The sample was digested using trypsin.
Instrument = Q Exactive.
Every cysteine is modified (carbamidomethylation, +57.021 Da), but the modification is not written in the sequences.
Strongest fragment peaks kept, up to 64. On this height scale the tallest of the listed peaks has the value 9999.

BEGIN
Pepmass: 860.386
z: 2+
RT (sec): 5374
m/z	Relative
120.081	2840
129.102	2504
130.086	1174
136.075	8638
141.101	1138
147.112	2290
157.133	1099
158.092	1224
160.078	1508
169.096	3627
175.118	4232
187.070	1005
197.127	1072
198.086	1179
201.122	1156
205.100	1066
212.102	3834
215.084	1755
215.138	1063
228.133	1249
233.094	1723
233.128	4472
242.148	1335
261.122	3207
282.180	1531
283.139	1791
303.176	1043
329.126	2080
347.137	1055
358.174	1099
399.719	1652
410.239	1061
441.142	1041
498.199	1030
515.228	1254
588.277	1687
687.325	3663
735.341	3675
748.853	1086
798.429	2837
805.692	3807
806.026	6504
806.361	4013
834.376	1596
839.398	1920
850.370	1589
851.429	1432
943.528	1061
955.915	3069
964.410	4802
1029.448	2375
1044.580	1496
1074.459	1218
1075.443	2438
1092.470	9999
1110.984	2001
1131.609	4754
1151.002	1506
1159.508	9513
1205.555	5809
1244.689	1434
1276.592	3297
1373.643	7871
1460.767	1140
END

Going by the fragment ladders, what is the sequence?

Precursor: m/z 860.386; charge: 2+; neutral mass: 1718.757 Da.

From the C-terminus, the y series, with water plus one proton (19.018) as its origin:
y1 175.118: +156.100 = R
y 588.277: +413.159 = an unresolved gap
y 735.341: +147.064 = F
y 850.370: +115.029 = D
y 964.410: +114.040 = N
y 1092.470: +128.060 = Q
y 1205.555: +113.085 = L/I
y 1276.592: +71.037 = A
y 1373.643: +97.051 = P
End of the y ladder to MH+: 346.12 = a gap, perhaps C(+57.02) + W

b-ion series, N-terminus onward, starting at 1.007 (a proton):
b2 233.094: +232.087 = a gap, perhaps M + T
b3 347.137: +114.043 = N
b5 515.228: +168.091 = a gap, perhaps A + P

These singly charged ions give only part of the sequence: {232.087}NPALQNDF{413.159}R. L = Leu or Ile.

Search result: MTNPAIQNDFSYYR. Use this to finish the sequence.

- MT: calculated 232.088, observed 232.087
- SYY: calculated 413.159, observed 413.159
Its calculated mass is 1718.772 Da, and the precursor gives 1718.757.

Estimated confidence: good, 90%
Peak annotations: y(8) at 1092.470; immonium Y at 136.075; y(11) at 1373.643; y(9) at 1205.555; y(7) at 964.410; y(1) at 175.118; int(NP) at 212.102; y(5) at 735.341; y(11)++ at 687.325; int(PA) at 169.096; y(10) at 1276.592; immonium F at 120.081; y(8)-NH3 at 1075.443; b(3)-H2O at 329.126; int(NPA) at 283.139; b(2)-H2O at 215.084; b(2) at 233.094; y(4) at 588.277; y(6) at 850.370; int(PAI) at 282.180; int(IQ) at 242.148; b(5) at 515.228; y(1)-NH3 at 158.092; y(8)-H2O at 1074.459; int(PA-CO) at 141.101; a(2) at 205.100; int(PAIQ) at 410.239; b(3) at 347.137; b(5)-NH3 at 498.199